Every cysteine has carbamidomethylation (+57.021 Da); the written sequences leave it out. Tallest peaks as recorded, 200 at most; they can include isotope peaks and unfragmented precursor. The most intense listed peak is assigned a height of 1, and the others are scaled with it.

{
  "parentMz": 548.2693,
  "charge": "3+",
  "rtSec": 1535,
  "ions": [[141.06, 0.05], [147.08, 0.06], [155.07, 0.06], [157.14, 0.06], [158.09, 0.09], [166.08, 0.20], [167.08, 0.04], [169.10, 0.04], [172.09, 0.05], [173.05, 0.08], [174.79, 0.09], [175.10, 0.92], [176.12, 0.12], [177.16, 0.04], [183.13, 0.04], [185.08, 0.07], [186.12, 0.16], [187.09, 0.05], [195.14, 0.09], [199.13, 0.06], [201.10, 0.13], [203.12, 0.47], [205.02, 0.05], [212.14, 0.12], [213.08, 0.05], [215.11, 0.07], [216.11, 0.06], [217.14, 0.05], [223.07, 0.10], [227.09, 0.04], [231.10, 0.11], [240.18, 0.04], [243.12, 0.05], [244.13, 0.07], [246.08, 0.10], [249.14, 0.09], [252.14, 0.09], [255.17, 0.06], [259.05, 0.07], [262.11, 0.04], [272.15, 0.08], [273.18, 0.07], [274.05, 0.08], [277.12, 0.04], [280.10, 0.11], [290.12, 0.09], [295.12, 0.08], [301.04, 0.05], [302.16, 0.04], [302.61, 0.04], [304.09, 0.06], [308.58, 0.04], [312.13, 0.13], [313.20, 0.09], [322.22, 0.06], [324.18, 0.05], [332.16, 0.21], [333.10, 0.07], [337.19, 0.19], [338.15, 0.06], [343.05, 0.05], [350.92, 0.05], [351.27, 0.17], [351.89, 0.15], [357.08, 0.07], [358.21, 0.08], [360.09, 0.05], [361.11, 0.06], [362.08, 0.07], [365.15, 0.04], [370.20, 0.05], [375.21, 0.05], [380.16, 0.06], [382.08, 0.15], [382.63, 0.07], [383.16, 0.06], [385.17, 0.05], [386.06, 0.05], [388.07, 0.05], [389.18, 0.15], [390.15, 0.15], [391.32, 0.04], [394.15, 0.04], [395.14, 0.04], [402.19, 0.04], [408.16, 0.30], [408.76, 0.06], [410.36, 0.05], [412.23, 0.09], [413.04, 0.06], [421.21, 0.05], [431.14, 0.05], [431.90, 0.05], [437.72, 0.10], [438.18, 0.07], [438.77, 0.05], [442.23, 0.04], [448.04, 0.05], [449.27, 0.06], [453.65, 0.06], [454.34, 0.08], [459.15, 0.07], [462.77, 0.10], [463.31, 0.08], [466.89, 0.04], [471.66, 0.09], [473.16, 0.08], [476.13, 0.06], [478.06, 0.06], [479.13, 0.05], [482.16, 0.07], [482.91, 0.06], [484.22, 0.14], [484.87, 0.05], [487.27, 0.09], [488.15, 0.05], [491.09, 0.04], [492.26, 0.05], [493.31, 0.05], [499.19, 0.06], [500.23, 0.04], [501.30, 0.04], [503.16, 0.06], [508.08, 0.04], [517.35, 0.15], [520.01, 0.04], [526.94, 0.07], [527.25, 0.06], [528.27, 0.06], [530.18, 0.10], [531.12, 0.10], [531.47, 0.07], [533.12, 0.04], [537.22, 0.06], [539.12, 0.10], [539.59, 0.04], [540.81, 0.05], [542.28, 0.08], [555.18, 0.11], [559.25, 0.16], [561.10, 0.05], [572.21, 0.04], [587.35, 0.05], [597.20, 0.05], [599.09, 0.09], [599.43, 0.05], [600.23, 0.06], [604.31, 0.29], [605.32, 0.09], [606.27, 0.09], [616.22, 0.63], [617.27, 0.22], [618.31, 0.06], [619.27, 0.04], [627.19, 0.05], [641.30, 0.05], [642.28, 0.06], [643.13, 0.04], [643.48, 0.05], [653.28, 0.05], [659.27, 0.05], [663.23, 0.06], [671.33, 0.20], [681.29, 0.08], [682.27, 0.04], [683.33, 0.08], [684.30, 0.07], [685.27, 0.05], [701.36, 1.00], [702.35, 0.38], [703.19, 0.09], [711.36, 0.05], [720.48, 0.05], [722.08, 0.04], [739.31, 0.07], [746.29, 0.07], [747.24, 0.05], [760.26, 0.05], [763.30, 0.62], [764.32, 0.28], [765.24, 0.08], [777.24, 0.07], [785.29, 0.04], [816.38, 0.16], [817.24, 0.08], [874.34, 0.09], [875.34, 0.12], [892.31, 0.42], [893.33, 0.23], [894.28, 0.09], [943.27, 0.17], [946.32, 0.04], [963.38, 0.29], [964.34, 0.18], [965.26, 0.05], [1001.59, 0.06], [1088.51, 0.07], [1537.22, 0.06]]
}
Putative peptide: (fo)-HGGGAFSGKDPSKVDR
Confidence in the match: 85%
Next best: something else (15%)
Molecular formula: C69H107N23O24 | Theoretical neutral mass: 1641.7859 Da | Mass error: +0.1 ppm | Matched intensity: 28% | Bond coverage: 14 of 15
Ion assignments:
175.10: y1
290.12: y2
389.18: y3
517.35: y4
604.31: y5
701.36: y6
351.27: y6²⁺
816.38: y7
1001.59: y9
1088.51: y10
166.08: b1
223.07: b2
280.10: b3
337.19: b4
408.16: b5
555.18: b6
642.28: b7
471.66: b10²⁺
158.09: y1-NH3
272.15: y2-H2O
683.33: y6-H2O
262.11: b3-H2O
537.22: b6-H2O
681.29: b8-H2O
462.77: b10-H2O²⁺
252.14: a3
195.14: a2 or y3²⁺
542.28: prec-H2O³⁺
605.32: y5 iso1
702.35: y6 iso1
817.24: y7 iso1

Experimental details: Sample from Escherichia coli. Experimental condition: material: cells. Proteolytic enzyme: trypsin. Instrument used: Orbitrap Fusion Lumos. The fragment scans are low resolution (about ±0.5 m/z).